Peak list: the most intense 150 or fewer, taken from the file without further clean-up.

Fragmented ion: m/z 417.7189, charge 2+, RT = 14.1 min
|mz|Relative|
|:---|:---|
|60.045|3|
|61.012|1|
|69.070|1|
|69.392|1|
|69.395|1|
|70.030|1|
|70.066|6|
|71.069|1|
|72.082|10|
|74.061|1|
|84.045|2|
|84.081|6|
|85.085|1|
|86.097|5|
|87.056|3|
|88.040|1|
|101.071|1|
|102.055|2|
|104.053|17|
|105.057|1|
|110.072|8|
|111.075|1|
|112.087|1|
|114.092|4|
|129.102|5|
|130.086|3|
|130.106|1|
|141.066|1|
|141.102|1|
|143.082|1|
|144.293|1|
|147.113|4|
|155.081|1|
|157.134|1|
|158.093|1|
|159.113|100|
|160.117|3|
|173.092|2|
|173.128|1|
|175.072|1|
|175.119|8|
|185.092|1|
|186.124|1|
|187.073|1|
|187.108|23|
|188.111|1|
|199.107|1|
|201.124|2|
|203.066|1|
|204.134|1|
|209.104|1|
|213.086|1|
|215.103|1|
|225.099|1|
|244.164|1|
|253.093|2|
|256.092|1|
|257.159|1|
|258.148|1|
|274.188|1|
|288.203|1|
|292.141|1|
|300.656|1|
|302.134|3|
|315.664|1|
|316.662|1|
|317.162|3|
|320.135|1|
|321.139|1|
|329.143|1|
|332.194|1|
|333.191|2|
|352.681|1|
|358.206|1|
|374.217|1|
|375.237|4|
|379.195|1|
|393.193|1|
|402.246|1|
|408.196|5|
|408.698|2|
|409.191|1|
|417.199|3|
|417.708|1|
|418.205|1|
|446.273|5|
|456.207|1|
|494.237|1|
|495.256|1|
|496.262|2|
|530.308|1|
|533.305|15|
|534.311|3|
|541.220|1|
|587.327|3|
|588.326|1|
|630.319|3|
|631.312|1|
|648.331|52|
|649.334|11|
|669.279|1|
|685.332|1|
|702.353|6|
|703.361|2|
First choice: SVDSATVR
Match confidence: secure
Next best: none found
PTMs: none
Monoisotopic mass: 833.4243 Da
Explained intensity: 67%
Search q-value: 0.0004
Protein match: Aspartyl/glutamyl-tRNA(Asn/Gln) amidotransferase subunit C (gatC, A0A3G8M5A7)
Position in protein: 2-9
Precursor neutral mass: 833.423 Da
Stretches of unproven order: S1-V2
Annotation:
175.119	y1
274.188	y2
375.237	y3
446.273	y4
533.305	y5
648.331	y6
187.108	b2
302.134	b3
158.093	y1-NH3
257.159	y2-NH3
358.206	y3-NH3
258.148	y5-H2O++
630.319	y6-H2O
315.664	y6-H2O++
60.045	a1
159.113	a2
155.081	internal AT-H2O
173.092	internal AT
173.128	internal TV-CO
175.072	internal DS-CO
201.124	internal TV
203.066	internal DS
215.103	internal VD
72.082	imm V
74.061	imm T
88.040	imm D
112.087	imm R-NH3
160.117	a2 isotope
188.111	b2 isotope
534.311	y5 isotope
649.334	y6 isotope

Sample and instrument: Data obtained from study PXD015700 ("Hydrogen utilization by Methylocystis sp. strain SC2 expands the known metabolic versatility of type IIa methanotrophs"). The sample was obtained from Methylocystis hydrogenophila. Enzymatic digestion was performed using trypsin. Mass spectrometer used: Q Exactive.